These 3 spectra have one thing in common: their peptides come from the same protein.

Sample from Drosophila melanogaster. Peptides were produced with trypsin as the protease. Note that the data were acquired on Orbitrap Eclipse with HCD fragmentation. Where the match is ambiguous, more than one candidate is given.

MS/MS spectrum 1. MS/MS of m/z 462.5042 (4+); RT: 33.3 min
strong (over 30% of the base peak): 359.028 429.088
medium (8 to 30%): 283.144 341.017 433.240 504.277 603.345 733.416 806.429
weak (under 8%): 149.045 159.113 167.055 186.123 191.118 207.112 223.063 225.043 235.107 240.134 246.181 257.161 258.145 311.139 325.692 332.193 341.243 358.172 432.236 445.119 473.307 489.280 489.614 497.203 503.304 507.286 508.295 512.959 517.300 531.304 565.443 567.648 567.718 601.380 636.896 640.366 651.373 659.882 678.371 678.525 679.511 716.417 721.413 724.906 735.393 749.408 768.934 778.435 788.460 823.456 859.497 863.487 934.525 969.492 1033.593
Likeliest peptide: FYAFGRVFAGKVATGQK (very high)
Fragment matches: a2 283.144, y5 504.277, y6 603.345, y14++ 733.416, y4 433.240, y15++ 768.934, y13++ 659.882, y15+++ 512.959, y3 332.193, b14-H2O++ 749.408, b2 311.139, y14-NH3++ 724.906, y8 788.460, y2-NH3 258.145, y9 859.497, y14+++ isotope 489.614, y13-NH3++ 651.373, y14+++ 489.280, y2-H2O 257.161, int. AFGR 432.236, int. ATGQ 358.172

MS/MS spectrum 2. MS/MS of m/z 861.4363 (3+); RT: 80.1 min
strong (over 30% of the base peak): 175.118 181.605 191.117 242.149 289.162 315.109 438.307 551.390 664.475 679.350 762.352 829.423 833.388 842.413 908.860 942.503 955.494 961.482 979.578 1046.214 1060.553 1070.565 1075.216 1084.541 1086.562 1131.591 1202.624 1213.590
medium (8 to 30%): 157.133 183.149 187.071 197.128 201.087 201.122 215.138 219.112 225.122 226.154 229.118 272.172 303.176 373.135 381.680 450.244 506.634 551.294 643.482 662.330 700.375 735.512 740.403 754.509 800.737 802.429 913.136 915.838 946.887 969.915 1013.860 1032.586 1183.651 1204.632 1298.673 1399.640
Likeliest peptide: MDRALLELQLDAEELYQTFQR (very high)
Fragment matches: y6 842.413, b7 829.423, y5 679.350, b9 1070.565, b8 942.503, y8 1084.541, y9 1213.590, y1 175.118, y7 955.494, y4 551.294, y11 1399.640, b6 700.375, b11 1298.673, b10 1183.651, y5-NH3 662.330, y2 303.176, y3 450.244

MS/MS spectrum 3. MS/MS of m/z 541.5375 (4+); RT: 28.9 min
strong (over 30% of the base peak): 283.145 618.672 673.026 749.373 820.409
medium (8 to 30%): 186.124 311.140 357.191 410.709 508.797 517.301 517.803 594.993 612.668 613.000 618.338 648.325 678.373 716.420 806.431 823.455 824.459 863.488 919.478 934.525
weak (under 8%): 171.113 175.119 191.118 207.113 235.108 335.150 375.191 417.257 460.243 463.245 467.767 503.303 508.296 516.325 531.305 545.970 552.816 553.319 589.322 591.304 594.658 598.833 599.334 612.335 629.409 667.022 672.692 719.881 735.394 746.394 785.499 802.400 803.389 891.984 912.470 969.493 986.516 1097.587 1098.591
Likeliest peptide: FYAFGRVFAGKVATGQKC[Carbamidomethyl]R (very high)
Fragment matches: a2 283.145, y7 820.409, y6 749.373, y17+++ 618.338, y5 648.325, y8 919.478, b2 311.140, int. GK 186.124, y7++ 410.709, y8++ 460.243, y16+++ 594.658, y1 175.119, int. YA-CO 207.113, y6++ 375.191, y18+++ 672.692, y3 463.245, y7-NH3 803.389, y4 591.304, y2 335.150, int. YA 235.108, y7-H2O 802.400, int. VA 171.113

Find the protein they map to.
Eukaryotic translation elongation factor 2 (eEF2, P13060).

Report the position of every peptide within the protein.
MDRALLELQLDAEELYQTFQR (164-184), FYAFGRVFAGKVATGQK (396-412), FYAFGRVFAGKVATGQKCR (396-414).

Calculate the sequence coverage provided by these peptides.
Of 844 residues, they cover 40 (5%).